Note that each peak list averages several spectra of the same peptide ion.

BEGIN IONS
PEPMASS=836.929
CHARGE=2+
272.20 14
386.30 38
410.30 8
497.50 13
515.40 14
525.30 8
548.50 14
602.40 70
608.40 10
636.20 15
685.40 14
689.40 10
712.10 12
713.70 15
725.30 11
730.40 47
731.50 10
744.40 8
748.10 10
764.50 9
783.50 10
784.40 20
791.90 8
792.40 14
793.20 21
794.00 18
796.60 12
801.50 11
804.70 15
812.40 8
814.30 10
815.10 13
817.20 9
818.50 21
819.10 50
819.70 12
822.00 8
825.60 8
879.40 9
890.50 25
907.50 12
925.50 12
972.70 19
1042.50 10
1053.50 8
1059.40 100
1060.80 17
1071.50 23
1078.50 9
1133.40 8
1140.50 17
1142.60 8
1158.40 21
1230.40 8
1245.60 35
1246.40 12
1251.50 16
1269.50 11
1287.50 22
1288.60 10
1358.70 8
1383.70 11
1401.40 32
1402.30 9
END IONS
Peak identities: 1059.40 -> y9 | 602.40 -> y5 | 730.40 -> y6 | 386.30 -> y3 | 1245.60 -> y11 | 1401.40 -> b14 | 1071.50 -> b11 | 1287.50 -> b13 | 1158.40 -> y10 or b12 | 972.70 -> y8 | 1140.50 -> b12-H2O or y10-H2O | 515.40 -> y4 or b6 | 272.20 -> y2 | 1246.40 -> y11 isotope | 925.50 -> b10-H2O | 1383.70 -> b14-H2O | 1269.50 -> b13-H2O | 1288.60 -> b13 isotope | 731.50 -> y6 isotope | 1042.50 -> y9-NH3 | 1402.30 -> b14 isotope | 812.40 -> b9-H2O | 1053.50 -> b11-H2O | 1358.70 -> y12 | 410.30 -> b5-H2O
Assignment: VGASLSVSEIQSENPR
Match probability: 99%
Next best: nothing close
Mods: none
Intensity explained: 52%
Protein match: Pre-mRNA-processing ATP-dependent RNA helicase prp11 (prp11, Q9P7C7)
Taxon: Schizosaccharomyces pombe
Order taken from the database: V1-S4, S6-V7, E9-I10, S12-E13, P15-R16

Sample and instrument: The sample was obtained from Schizosaccharomyces pombe. The data were collected using CID fragmentation. The fragment scans are low resolution (about ±0.5 m/z).